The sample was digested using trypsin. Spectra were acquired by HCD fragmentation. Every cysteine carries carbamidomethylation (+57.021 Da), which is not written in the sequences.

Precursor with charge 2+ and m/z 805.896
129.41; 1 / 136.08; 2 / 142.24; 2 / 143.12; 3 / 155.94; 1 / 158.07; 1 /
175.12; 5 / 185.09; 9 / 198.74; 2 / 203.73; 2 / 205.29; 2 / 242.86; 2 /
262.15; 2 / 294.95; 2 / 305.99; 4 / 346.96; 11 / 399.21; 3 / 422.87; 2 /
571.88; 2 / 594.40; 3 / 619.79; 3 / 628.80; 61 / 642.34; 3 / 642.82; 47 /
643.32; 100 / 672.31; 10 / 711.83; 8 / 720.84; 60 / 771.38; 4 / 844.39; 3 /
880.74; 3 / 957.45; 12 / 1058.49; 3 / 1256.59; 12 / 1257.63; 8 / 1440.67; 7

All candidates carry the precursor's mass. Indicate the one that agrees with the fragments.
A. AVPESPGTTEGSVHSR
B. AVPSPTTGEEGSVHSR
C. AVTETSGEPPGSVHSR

Answer: B
Matched fragment ions of the b and y series: 8 for A, 12 for B and 6 for C.

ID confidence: firm, 99%
Peak identities: a2 at 143.12; y1 at 175.12; PS internal at 185.09; y2 at 262.15; y3 at 399.21; y12-H2O²⁺ at 619.79; y12²⁺ at 628.80; y6 at 642.34; y13²⁺ at 672.31; y14-H2O²⁺ at 711.83; y14²⁺ at 720.84; y7 at 771.38; y9 at 957.45; y10 at 1058.49; y12 at 1256.59; y14 at 1440.67